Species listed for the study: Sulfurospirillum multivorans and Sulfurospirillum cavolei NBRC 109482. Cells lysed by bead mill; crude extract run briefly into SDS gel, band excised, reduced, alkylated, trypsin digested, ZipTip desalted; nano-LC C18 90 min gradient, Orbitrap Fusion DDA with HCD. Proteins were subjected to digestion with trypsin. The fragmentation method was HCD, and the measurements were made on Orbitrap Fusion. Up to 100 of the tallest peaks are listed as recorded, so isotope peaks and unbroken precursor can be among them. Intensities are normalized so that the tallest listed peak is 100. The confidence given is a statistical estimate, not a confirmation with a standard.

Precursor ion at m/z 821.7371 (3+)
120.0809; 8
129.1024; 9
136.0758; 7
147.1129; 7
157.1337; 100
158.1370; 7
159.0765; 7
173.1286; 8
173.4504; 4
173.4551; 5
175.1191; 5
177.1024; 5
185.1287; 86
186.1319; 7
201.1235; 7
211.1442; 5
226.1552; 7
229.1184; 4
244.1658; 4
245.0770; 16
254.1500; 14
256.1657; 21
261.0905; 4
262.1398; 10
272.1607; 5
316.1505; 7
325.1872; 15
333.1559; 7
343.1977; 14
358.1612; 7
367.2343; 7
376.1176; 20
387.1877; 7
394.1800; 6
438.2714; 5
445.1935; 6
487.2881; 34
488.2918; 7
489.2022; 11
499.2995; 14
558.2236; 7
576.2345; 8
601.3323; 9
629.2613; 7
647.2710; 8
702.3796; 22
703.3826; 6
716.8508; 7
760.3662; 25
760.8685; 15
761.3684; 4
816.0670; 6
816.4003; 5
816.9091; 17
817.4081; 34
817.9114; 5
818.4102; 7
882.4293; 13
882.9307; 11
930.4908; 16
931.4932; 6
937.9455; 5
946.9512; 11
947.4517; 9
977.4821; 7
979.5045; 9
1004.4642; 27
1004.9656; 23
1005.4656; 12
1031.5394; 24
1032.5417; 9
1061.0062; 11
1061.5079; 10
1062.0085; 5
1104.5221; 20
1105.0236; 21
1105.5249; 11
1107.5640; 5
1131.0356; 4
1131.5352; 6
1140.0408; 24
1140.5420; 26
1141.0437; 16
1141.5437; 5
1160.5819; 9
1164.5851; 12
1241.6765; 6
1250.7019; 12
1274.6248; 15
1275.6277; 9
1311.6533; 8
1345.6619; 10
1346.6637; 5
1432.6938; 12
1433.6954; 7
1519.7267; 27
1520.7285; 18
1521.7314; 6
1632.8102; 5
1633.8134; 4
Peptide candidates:
  ALASLDEMISSANETLDTNPKDK (0.99)
Modified residues: none | Elemental formula: C102H171N27O41S | Theoretical neutral mass: 2462.1846 Da | Precursor error: +2.0 ppm | Share of listed intensity explained: 85% | Cleavages seen: 20 of 22 | Species: Sulfurospirillum multivorans
Annotated peaks: 129.1024 (y1-H2O), 147.1129 (y1), 157.1337 (a2), 158.1370 (a2 iso1), 159.0765 (int AS), 173.1286 (int SL-CO), 185.1287 (b2), 186.1319 (b2 iso1), 201.1235 (int SL), 226.1552 (int PK), 229.1184 (int LD), 245.0770 (int DE), 254.1500 (int LAS-H2O), 256.1657 (b3), 261.0905 (int EM), 262.1398 (y2), 272.1607 (int LAS), 316.1505 (int SLD), 325.1872 (b4-H2O), 343.1977 (b4), 358.1612 (int LDE), 376.1176 (int DEM), 387.1877 (int ASLD), 438.2714 (b5-H2O), 445.1935 (int SLDE), 487.2881 (y4), 488.2918 (y4 iso1), 489.2022 (int LDEM), 601.3323 (y5), 702.3796 (y6), 703.3826 (y6 iso1), 716.8508 (y13^2), 760.3662 (y14^2), 760.8685 (y14^2 iso1), 761.3684 (y14^2 iso2), 816.9091 (y15^2), 817.4081 (y7), 818.4102 (y7 iso1), 882.4293 (y16^2), 882.9307 (y16^2 iso1), 930.4908 (y8), 931.4932 (y8 iso1), 937.9455 (y17-H2O^2), 946.9512 (y17^2), 947.4517 (y17^2 iso1), 1004.4642 (y18^2), 1004.9656 (y18^2 iso1), 1005.4656 (y18^2 iso2), 1031.5394 (y9), 1032.5417 (y9 iso1), 1061.0062 (y19^2), 1061.5079 (y19^2 iso1), 1062.0085 (y19^2 iso2), 1104.5221 (y20^2), 1105.0236 (y20^2 iso1), 1105.5249 (y20^2 iso2), 1131.0356 (y21-H2O^2), 1131.5352 (y21-H2O^2 iso1), 1140.0408 (y21^2), 1140.5420 (y21^2 iso1), 1141.0437 (y21^2 iso2), 1141.5437 (y21^2 iso3), 1160.5819 (y10), 1274.6248 (y11), 1275.6277 (y11 iso1), 1345.6619 (y12), 1346.6637 (y12 iso1), 1432.6938 (y13), 1433.6954 (y13 iso1), 1519.7267 (y14), 1520.7285 (y14 iso1), 1521.7314 (y14 iso2), 1632.8102 (y15), 1633.8134 (y15 iso1)